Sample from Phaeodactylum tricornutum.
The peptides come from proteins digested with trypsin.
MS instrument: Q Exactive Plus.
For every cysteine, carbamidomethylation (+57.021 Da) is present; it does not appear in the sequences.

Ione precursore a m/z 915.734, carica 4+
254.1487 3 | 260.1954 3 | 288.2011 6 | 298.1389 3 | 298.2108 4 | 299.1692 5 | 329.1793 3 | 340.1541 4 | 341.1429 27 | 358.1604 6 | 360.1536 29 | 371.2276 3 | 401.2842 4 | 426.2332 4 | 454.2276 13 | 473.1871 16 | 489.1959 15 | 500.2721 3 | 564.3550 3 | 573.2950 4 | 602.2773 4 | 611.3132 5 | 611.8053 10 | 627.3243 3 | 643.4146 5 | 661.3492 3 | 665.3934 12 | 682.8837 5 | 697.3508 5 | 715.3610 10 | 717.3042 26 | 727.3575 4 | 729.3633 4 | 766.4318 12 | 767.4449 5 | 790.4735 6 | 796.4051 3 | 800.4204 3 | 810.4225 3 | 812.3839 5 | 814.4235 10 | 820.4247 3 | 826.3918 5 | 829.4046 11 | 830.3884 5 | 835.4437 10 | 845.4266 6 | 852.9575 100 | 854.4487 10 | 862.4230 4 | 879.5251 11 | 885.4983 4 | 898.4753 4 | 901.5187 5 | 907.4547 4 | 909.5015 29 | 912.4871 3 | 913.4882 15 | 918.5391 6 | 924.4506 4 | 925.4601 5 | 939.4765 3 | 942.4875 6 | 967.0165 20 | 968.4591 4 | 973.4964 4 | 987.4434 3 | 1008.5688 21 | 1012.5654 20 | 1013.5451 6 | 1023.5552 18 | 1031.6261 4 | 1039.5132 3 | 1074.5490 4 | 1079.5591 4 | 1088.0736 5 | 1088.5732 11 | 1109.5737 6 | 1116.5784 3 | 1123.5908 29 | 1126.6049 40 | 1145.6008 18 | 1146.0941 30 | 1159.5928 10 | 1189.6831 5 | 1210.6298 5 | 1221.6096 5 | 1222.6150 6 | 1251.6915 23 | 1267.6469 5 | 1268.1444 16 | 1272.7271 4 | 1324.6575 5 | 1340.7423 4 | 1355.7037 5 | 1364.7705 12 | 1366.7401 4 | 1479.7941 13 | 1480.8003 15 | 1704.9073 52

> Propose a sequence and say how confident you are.
LAISDEKGVVNPFDELDIPQDLKDELTTYILR
Match probability: 99%

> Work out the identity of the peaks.
852.96 y14++, 1704.91 y14+, 1126.60 b11+, 1146.09 y19++ isotope, 1123.59 y9+, 360.15 internal-PFD, 909.50 y15++, 341.14 internal-PQD, 717.30 internal-PFDELD, 1251.69 y10+, 1008.57 y8+, 1012.57 b10+, 967.02 y16++, 1145.60 y19++, 1023.56 y17++, 473.19 internal-DELD, 913.49 b9+, 489.20 internal-PFDE, 1480.80 y12+ isotope, 1479.79 y12+, 454.23 internal-DIPQ, 1364.77 y11+, 766.43 y6+, 665.39 y5+, 879.53 y7+, 1088.57 y18++ isotope, 814.42 b8+, 1109.57 b11-NH3+, 288.20 y2+, 358.16 internal-DEL, 845.43 y21+++, 1088.07 y18++, 697.35 internal-PQDLKD, 1267.65 y21++, 1324.66 y22++, 682.88 y11++, 602.28 internal-PFDEL, 1079.56 y18-NH3++, 298.21 b3+, 401.28 y3+, 885.50 a9+, 500.27 b5+, 796.41 b8-H2O+, 564.36 y4+

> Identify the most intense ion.
m/z 852.9575 is labelled y14++, which refers to the last 14 residues (PQDLKDELTTYILR), charge 2+.

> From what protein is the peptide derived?
S1 motif domain-containing protein (PTTT1_LOCUS52902, A0A8J9X8M4), residues 163 to 194.